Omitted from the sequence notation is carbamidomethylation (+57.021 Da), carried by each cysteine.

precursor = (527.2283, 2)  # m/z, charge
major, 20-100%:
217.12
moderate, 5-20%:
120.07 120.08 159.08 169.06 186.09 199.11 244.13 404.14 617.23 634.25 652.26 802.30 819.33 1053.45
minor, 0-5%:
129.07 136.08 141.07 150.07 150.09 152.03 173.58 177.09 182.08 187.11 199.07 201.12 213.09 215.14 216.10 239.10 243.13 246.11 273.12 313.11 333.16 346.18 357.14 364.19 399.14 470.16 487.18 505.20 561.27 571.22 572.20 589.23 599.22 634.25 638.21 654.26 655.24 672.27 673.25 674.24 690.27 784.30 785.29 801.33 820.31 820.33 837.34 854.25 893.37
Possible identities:
  GQSSNDTFPT (prob. 99%)
Modified residues: none
Elemental formula: C43H64N12O19
Precursor mass error: +0.9 ppm
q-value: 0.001
Measured neutral mass: 1052.442 Da
Order taken from the database: G1-Q2, S4-D6
Ion assignments:
217.12 y2
186.09 b2
169.06 b2-NH3
120.08 F immonium
199.11 y2-H2O
1053.45 parent
819.33 b8-H2O
404.14 internal SSND
120.07 y1
589.23 b6
364.19 y3
672.27 b7-H2O
673.25 b7-NH3
273.12 b3
572.20 b6-NH3
690.27 b7
346.18 y3-H2O
820.31 b8-NH3
837.34 b8
216.10 internal QS
571.22 b6-H2O

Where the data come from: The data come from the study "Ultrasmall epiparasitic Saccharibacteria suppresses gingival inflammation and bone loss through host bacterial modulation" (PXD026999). The material is from Schaalia odontolytica. Sample conditions: material: cell wall; medium: brain heart infusion (BHI) broth; time: 24 h growth; extract: mutanolysin-released cell wall proteins. Peptides were generated by digestion with trypsin. Spectra were acquired on Orbitrap Fusion.